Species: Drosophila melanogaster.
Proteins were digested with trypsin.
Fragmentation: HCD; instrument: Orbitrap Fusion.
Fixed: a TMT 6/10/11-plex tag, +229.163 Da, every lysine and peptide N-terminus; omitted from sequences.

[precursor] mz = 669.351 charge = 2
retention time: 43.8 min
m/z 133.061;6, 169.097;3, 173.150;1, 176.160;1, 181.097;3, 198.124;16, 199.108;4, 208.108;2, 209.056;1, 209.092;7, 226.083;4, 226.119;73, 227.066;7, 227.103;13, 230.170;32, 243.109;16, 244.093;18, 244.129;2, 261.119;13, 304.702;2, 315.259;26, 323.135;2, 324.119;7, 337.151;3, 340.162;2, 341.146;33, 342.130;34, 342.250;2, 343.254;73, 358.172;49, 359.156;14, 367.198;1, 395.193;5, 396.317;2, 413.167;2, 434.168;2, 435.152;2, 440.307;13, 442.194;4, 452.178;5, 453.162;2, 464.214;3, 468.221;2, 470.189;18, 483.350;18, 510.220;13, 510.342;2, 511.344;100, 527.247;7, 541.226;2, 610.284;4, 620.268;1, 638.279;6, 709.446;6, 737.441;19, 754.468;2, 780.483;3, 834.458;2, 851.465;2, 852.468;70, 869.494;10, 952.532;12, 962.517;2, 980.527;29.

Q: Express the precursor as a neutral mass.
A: Subtract 1.00728 from the m/z and multiply the result by 2: 1336.687 Da.

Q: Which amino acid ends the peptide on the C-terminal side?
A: N, that is, asparagine.

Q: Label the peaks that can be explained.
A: 133.061 y1, 261.119 y2, 358.172 y3, 343.254 b1, 440.307 b2, 511.344 b3, 737.441 b5, 852.468 b6, 980.527 b7, 243.109 y2-H2O, 244.093 y2-NH3, 340.162 y3-H2O, 341.146 y3-NH3, 468.221 y4-H2O, 834.458 b6-H2O, 962.517 b7-H2O, 315.259 a1, 483.350 a3, 709.446 a5, 952.532 a7, 169.097 int. PA, 198.124 int. QP-CO, 199.108 int. PE-CO, 209.092 int. PE-H2O, 226.119 int. QP, 227.103 int. PE, 324.119 int. PED-H2O, 342.130 int. PED, 395.193 int. PAPE, 413.167 int. APED, 470.189 int. PEDQ, 510.220 int. PAPED, 638.279 int. PAPEDQ, 230.170 tag ion

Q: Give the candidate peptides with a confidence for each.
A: LPAPEDQPQN [99%]

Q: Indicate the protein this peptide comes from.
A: Glycogen phosphorylase (Glyp, Q9XTL9), residues 835 to 844.